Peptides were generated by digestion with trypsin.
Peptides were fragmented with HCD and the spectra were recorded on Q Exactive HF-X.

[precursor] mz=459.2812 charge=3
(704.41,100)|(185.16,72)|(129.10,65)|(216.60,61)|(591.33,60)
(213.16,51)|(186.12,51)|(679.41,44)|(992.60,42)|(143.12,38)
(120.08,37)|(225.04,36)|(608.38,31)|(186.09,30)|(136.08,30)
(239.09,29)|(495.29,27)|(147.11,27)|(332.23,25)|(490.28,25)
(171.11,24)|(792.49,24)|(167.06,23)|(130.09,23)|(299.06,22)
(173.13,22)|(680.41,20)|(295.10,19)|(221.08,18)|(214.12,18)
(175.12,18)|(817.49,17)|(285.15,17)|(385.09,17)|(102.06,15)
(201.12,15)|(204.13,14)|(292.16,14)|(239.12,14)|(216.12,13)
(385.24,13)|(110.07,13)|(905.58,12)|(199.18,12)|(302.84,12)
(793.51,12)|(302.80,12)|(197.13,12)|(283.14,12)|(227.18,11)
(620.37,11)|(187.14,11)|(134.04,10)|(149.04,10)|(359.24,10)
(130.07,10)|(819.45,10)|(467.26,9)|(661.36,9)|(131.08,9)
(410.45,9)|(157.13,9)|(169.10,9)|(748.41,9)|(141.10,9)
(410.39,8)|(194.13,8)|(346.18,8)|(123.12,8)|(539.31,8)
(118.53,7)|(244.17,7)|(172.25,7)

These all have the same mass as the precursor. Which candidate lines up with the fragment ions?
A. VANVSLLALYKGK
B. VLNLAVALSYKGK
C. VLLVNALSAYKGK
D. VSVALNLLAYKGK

It is A, VANVSLLALYKGK. Matched b and y ion counts: 11 for A, 5 for B, 5 for C and 6 for D.

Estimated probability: 99%
Interpreted peaks: 147.11: y1, 204.13: y2, 332.23: y3, 495.29: y4, 608.38: y5, 679.41: y6, 792.49: y7, 905.58: y8, 992.60: y9, 171.11: b2, 285.15: b3, 129.10: y1-H2O, 130.09: y1-NH3, 186.12: y2-H2O, 143.12: a2, 136.08: immonium Y